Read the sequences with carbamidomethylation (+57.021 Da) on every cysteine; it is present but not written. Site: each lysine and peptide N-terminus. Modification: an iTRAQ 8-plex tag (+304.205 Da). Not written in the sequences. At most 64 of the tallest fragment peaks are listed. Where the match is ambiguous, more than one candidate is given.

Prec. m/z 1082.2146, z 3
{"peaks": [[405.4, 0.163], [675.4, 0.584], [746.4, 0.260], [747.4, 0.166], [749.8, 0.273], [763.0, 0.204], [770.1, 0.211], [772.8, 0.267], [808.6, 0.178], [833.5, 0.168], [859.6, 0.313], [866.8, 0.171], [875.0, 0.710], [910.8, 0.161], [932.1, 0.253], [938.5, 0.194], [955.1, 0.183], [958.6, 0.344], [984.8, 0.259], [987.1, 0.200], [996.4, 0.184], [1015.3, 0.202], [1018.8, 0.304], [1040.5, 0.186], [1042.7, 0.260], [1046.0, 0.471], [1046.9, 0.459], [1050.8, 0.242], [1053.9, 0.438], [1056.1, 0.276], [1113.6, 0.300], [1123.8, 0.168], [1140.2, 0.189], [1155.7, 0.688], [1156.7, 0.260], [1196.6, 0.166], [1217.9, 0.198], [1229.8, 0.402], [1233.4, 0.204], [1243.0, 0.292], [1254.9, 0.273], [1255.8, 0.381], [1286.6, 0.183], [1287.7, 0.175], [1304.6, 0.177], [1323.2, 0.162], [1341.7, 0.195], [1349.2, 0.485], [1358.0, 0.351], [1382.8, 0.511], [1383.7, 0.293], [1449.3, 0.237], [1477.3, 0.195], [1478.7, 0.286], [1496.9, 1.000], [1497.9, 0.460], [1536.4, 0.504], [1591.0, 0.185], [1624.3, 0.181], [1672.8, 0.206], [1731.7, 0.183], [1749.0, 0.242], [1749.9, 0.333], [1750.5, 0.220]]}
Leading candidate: IAEFGGYIVQNPGPDTYCVIAGSENIR
ID confidence: fairly high
Other contenders: none
Modifications: only the fixed ones | Precursor mass error: +1.3 ppm | Protein: DNA ligase (Lig4, A6IWS2) | Location: 682-708 | Neutral mass: 3243.622 Da | Order taken from the database: I1-Y7, Q10-N11, P12-P14, T16-C18, G22-S23, E24-R27
Fragment ions:
675.4 → y6+
746.4 → y7+
749.8 → y13++
859.6 → y8+
932.1 → y17++ or b15++
958.6 → y9+
987.1 → y18-H2O++
996.4 → y18++
1042.7 → b7+
1155.7 → b8+
1156.7 → b8+ M+1
1254.9 → b9+
1358.0 → b23++
1382.8 → y12+
1383.7 → y12+ M+1
1496.9 → b11+
1749.0 → y16+

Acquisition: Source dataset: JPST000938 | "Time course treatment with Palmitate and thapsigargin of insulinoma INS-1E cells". The origin of the sample is Rattus rattus. Recorded for this sample: material: INS-1E insulinoma cells; strain: INS-1E. The digesting enzyme was trypsin. How were the spectra acquired? On LTQ Orbitrap Velos, using CID. Fragments were measured at unit resolution, so match them within 0.5 m/z.